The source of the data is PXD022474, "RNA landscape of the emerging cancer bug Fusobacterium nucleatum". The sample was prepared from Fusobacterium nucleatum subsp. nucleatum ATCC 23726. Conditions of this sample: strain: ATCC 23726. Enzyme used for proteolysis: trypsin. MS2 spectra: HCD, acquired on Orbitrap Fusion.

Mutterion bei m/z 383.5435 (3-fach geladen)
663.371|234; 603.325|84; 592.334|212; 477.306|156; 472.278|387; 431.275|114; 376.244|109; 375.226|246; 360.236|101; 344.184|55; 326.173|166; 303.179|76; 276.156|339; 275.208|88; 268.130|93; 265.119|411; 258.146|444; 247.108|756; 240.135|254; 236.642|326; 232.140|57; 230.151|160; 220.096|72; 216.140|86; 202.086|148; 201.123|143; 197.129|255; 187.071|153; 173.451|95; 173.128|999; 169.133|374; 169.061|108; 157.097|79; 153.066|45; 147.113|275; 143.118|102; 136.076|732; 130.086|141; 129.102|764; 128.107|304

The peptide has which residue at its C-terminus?
K, lysine.

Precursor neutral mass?
1147.609 Da, the result of (m/z minus 1.00728) times 3.

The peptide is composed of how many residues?
Peptide length = 11 residues.

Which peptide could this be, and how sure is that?
* SLEGVAN(+0.98)TTKK (0.99)

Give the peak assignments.
m/z 129.102: y1-H2O
m/z 130.086: y1-NH3
m/z 147.113: y1
m/z 173.128: a2
m/z 201.123: b2
m/z 230.151: y4-H2O(2+)
m/z 275.208: y2
m/z 477.306: y4
m/z 592.334: y5
m/z 663.371: y6

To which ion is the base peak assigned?
The peak at m/z 173.128 comes from a2, that is, the first 2 residues (SL), charge 1+, minus CO.

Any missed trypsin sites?
n = 1; after K10.

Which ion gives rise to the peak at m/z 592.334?
For m/z 592.334, the assignment is y5: the last 5 residues (NTTKK), charge 1+.

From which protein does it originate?
Alcohol dehydrogenase, iron-dependent (HMPREF0397_0443, D5RB58), residues 119 to 129.